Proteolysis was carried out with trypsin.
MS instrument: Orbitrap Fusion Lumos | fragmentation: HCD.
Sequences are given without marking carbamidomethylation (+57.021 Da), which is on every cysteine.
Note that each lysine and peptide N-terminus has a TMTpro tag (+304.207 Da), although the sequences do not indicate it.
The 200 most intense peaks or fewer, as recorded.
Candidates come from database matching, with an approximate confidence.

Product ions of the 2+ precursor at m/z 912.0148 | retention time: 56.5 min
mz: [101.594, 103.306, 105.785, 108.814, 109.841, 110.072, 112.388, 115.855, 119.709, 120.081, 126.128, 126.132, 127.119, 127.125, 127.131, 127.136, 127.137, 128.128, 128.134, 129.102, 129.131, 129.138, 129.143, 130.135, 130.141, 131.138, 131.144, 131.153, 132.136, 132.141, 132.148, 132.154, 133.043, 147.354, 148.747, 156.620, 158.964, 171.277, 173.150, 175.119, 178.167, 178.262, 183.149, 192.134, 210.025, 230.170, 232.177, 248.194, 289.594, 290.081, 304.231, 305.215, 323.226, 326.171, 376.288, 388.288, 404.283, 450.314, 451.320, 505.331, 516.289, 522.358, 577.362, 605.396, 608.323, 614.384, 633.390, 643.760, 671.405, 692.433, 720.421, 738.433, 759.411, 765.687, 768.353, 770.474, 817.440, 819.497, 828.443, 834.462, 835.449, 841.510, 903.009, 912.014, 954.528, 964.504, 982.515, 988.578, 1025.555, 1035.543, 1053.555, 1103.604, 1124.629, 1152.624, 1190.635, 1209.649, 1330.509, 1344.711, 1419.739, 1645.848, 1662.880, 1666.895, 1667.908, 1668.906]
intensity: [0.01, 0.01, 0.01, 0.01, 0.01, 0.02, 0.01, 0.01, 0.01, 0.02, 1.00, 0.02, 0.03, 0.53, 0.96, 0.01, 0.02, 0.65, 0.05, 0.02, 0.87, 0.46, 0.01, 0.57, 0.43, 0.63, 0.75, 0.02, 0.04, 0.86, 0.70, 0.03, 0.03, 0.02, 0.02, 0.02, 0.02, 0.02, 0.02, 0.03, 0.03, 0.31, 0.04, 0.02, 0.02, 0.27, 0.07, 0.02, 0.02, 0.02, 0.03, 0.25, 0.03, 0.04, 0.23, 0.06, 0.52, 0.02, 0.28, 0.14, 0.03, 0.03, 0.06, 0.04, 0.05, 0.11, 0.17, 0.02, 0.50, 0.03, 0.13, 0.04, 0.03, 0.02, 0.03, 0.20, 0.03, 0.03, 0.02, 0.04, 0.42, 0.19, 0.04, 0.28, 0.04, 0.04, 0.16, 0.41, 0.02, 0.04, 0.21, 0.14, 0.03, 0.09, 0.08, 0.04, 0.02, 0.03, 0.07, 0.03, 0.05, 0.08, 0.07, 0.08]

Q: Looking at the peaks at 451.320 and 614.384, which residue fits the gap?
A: It works out to 163.064, which fits tyrosine (Y) (residue mass 163.063).

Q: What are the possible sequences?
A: VTQSN(deam)FAVGYK - almost certain

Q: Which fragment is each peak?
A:
451.320 → y1
614.384 → y2
671.405 → y3
770.474 → y4
841.510 → y5
988.578 → y6
1103.604 → y7
1190.635 → y8
1419.739 → y10
404.283 → b1
505.331 → b2
633.390 → b3
720.421 → b4
835.449 → b5
982.515 → b6
1053.555 → b7
1152.624 → b8
1209.649 → b9
817.440 → b5-H2O
964.504 → b6-H2O
1035.543 → b7-H2O
376.288 → a1
605.396 → a3
954.528 → a6
1025.555 → a7
1124.629 → a8
903.009 → parent-H2O(2+)
912.014 → parent(2+)
120.081 → imm F
305.215 → intact tag
126.128 → reporter
126.132 → reporter
127.119 → reporter
127.125 → reporter
127.131 → reporter
127.136 → reporter
127.137 → reporter
128.128 → reporter
128.134 → reporter
129.131 → reporter
129.138 → reporter
129.143 → reporter
130.135 → reporter
130.141 → reporter
131.138 → reporter
131.144 → reporter
132.136 → reporter
132.141 → reporter
132.148 → reporter
132.154 → reporter

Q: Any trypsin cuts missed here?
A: The peptide contains none.

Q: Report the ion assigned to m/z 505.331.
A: Peak at m/z 505.331, assigned b2: the first 2 residues (VT), charge 1+.